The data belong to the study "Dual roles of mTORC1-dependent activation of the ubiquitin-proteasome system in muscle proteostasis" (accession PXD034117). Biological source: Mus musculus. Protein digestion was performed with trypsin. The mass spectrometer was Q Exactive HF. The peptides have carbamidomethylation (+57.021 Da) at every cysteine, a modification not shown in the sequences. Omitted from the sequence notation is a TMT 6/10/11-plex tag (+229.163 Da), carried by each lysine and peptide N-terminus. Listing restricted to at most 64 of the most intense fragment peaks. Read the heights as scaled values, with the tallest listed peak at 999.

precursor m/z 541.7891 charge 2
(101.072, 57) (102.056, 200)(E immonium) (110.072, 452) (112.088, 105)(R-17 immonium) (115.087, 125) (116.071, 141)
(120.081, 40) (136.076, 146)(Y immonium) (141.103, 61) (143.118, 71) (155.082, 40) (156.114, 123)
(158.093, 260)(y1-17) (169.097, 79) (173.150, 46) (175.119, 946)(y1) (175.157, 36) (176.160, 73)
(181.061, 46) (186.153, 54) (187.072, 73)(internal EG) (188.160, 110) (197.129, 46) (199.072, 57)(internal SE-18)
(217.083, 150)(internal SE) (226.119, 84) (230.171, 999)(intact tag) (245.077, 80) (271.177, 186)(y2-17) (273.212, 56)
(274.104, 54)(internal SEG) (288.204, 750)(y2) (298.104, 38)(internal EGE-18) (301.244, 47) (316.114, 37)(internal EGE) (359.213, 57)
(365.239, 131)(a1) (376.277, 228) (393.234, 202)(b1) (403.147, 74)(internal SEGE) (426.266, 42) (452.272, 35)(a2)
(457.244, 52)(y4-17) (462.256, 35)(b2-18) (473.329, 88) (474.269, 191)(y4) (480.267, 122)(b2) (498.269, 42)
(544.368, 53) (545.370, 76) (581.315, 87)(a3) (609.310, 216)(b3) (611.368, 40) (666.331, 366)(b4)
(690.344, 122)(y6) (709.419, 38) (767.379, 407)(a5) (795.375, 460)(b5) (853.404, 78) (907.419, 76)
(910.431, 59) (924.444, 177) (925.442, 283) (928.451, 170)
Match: YSEGEIR
Chance of being right: 0.99
Runners-up: none
PTMs: only the fixed ones; Precursor mass error: +2.7 ppm; Protein match: Ubiquitin carboxyl-terminal hydrolase isozyme L5 (Uchl5, Q9WUP7); Position in protein: 211-217; Observed mass: 1081.564 Da; Residues the ladder does not order: none